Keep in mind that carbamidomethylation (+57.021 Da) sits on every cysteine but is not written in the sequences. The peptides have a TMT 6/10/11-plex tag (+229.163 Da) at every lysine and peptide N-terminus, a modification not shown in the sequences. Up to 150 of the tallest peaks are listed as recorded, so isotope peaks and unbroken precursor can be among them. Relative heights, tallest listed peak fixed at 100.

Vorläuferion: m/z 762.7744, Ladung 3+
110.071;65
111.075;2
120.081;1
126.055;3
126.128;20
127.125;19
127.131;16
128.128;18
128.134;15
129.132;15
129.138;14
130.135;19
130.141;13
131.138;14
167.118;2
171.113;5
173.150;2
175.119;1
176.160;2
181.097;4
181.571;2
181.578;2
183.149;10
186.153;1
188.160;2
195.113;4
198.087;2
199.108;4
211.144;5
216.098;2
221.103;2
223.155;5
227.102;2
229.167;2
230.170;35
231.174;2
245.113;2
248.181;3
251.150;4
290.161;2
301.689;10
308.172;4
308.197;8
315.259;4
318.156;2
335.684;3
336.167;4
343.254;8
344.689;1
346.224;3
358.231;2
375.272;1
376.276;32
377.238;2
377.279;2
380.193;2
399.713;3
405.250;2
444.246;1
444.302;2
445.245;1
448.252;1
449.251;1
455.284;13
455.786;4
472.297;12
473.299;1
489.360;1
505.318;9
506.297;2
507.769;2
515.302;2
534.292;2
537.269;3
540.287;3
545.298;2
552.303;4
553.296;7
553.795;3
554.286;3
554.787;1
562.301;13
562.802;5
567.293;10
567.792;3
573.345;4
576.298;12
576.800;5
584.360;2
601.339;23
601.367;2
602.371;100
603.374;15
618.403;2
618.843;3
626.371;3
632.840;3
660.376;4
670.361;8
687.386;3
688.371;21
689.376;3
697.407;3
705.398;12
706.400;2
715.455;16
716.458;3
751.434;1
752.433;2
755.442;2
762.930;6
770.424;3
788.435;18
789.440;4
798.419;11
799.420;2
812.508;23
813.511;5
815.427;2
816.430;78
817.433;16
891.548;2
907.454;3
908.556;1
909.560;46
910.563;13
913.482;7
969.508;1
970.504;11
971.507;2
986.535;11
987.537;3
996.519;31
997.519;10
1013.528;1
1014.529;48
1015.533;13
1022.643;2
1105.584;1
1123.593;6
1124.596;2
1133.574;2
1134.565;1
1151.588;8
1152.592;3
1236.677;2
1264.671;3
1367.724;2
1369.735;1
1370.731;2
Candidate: LEESQPTHLIPPLPEK, probability 99%
Modifications: only the fixed ones
Calculated monoisotopic mass: 2285.3037 Da
Error: -1.0 ppm
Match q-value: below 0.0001
Protein match: Sorting nexin-30 (Snx30, Q8CE50)
Taxon: Mus musculus
Precursor neutral mass: 2285.301 Da
Annotated peaks:
imm. H: 110.071
imm. H isotope: 111.075
tag reporter: 126.128
tag reporter: 127.125
tag reporter: 127.131
tag reporter: 128.128
tag reporter: 128.134
tag reporter: 129.132
tag reporter: 129.138
tag reporter: 130.135
tag reporter: 130.141
tag reporter: 131.138
int. PP-CO: 167.118
int. PT-CO: 171.113
int. PT-H2O: 181.097
int. IP-CO: 183.149
int. PP: 195.113
int. SQ-H2O: 198.087
int. PT: 199.108
int. IP: 211.144
int. SQ: 216.098
int. HL-CO: 223.155
int. PE: 227.102
tag ion: 230.170
tag ion isotope: 231.174
int. HL: 251.150
y(3) 2+: 301.689
int. IPP: 308.197
a(1): 315.259
int. PTH-H2O: 318.156
int. PTH: 336.167
b(1): 343.254
y(4) 2+: 358.231
y(1): 376.276
y(1) isotope: 377.279
int. PPLP: 405.250
a(2): 444.302
int. PTHL: 449.251
y(6) 2+: 455.284
y(6) 2+ isotope: 455.786
b(2): 472.297
b(2) isotope: 473.299
y(2): 505.318
int. PPLPE: 534.292
b(8)-H2O 2+: 567.293
b(8)-H2O 2+ isotope: 567.792
a(3): 573.345
b(8) 2+: 576.298
b(8) 2+ isotope: 576.800
y(3)-H2O: 584.360
b(3): 601.339
y(3): 602.371
y(3) isotope: 603.374
b(9) 2+: 632.840
a(4): 660.376
b(4)-H2O: 670.361
b(4): 688.371
b(4) isotope: 689.376
y(4): 715.455
y(4) isotope: 716.458
a(5): 788.435
a(5) isotope: 789.440
b(5)-H2O: 798.419
b(5)-H2O isotope: 799.420
y(5): 812.508
y(5) isotope: 813.511
b(5): 816.430
b(5) isotope: 817.433
y(6)-H2O: 891.548
y(6): 909.560
y(6) isotope: 910.563
b(6): 913.482
a(7): 986.535
a(7) isotope: 987.537
b(7)-H2O: 996.519
b(7)-H2O isotope: 997.519
b(7): 1014.529
b(7) isotope: 1015.533
y(7): 1022.643
a(8): 1123.593
a(8) isotope: 1124.596
b(8)-H2O: 1133.574
b(8): 1151.588
b(8) isotope: 1152.592
a(9): 1236.677
b(9): 1264.671

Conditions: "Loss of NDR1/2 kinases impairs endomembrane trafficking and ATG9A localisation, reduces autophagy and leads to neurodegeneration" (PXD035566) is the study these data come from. The sample derives from Mus musculus. Hippocampus lysis, trypsin digestion, TMT 10-plex labelling, pooling, C18 cleanup, sequential TiO2/Fe-NTA phosphoenrichment (flow-through for total proteome), high-pH reversed-phase fractionation; DDA on Orbitrap Eclipse with HCD MS2 or SPS MS3. The sample: strain: C57BL/6J background; material: hippocampus; time: postnatal day 20; extract: total proteome (phospho-enrichment flow-through), high-pH reversed-phase fraction; tmt mix: 5 control and 5 Ndr1/2 double knockout hippocampi; fraction: high-pH fraction 4. Peptides were generated by digestion with trypsin. Acquisition: HCD on Orbitrap Eclipse.